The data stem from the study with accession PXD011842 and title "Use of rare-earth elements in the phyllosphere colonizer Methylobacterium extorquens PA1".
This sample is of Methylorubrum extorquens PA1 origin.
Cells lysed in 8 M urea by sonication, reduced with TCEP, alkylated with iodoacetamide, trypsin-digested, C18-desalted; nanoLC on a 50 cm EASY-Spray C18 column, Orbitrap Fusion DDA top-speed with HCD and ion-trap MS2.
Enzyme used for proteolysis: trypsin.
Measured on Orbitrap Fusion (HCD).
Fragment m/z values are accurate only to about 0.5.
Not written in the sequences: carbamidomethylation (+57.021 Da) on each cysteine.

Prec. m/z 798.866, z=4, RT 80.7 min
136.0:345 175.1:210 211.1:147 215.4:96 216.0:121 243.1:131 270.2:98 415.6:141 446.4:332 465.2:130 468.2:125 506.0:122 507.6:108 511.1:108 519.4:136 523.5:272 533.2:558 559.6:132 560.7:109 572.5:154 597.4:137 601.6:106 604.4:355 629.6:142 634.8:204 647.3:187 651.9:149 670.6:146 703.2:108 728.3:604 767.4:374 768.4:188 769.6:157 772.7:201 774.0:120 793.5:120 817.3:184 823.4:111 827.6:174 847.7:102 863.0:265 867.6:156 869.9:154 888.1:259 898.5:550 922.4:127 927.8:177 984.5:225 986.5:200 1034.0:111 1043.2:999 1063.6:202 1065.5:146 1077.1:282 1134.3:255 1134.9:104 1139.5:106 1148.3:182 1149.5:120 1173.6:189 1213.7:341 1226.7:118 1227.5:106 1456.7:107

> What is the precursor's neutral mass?
3191.435 Da, i.e. (m/z − 1.00728) × 4.

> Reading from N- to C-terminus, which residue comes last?
Arginine (R)

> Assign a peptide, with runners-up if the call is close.
  RDTEMTLSEYLEACRDNPLMYASAAER - 0.99

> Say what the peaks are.
136.0 immonium Y, 446.4 y4, 533.2 y5, 604.4 y6, 670.6 b11++, 728.3 b18+++, 767.4 y7, 768.4 y7 M+1, 827.6 y14++, 863.0 y15++, 898.5 y8, 927.8 y16++, 984.5 y17++, 1043.2 b17++, 1063.6 b9, 1065.5 y18++, 1148.3 b19++, 1173.6 y20++, 1213.7 b20++, 1226.7 b10